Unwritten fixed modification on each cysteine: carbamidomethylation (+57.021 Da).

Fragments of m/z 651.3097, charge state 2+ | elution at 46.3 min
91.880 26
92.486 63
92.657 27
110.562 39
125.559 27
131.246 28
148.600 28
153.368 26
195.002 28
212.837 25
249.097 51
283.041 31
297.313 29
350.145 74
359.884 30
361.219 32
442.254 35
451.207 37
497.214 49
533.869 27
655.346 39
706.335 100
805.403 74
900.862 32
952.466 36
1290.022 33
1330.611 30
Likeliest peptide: [Gln->pyro-Glu]-QHTFVETDSVR
Probability: 99%
Modified residues: cyclisation to pyroglutamate on the N-terminus; Formula: C56H84N16O20; Mass error: +0.1 ppm; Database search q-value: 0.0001; Organism: Sparus aurata; Precursor neutral mass: 1300.605 Da
What each peak is:
  249.097 b2
  350.145 b3
  361.219 y3
  497.214 b4
  706.335 y6
  805.403 y7
  952.466 y8

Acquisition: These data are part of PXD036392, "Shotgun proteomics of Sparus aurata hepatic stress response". The sample derives from Sparus aurata. Conditions of this sample: material: liver; trial: overcrowding; time: 54 days. The enzyme used for digestion was trypsin. Instrument for these spectra: Q Exactive.